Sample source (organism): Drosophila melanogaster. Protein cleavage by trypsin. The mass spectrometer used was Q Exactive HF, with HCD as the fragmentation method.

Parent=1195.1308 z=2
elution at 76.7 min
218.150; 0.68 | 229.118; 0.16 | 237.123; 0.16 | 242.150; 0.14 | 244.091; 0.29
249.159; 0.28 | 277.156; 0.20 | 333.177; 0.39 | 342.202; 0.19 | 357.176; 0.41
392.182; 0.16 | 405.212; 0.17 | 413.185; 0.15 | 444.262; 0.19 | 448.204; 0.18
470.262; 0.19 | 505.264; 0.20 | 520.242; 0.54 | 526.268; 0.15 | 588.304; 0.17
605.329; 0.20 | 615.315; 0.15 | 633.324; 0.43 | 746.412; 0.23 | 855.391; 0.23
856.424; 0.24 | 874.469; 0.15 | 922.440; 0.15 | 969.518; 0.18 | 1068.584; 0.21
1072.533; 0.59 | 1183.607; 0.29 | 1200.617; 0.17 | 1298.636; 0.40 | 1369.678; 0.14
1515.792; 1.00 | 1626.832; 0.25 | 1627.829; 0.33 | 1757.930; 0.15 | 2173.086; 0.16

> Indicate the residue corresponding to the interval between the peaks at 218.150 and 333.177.
A difference of 115.027 is observed; it matches asparagine (N) with deamidation, residue mass 115.027.

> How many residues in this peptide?
The peptide is 20 residues long.

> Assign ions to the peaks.
218.150 [y2+ +AK] | 333.177 [y3+ +N[Deamidated]] | 448.204 [y4+ +D] | 1072.533 [y9+] | 1200.617 [y10+ +K] | 1515.792 [y13+ +PAF] | 277.156 [b2+ +YL] | 405.212 [b3+ +Q] | 520.242 [b4+ +D] | 633.324 [b5+ +L] | 746.412 [b6+ +L] | 874.469 [b7+ +Q] | 1183.607 [y10-NH3+] | 1626.832 [y14-NH3+] | 615.315 [b5-H2O+] | 249.159 [a2+] | 605.329 [a5+] | 229.118 [internal DL] | 242.150 [internal LQ] | 244.091 [internal QD] | 342.202 [internal DLL] | 357.176 [internal LQD] | 413.185 [internal PWE] | 444.262 [internal PAFK] | 470.262 [internal LQDL] | 526.268 [internal PWEL] | 1627.829 [y14-NH3+ 13C]

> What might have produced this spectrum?
YLQDLLQPAFKPWELVDN[Deamidated]AK
How sure: near certain, 99%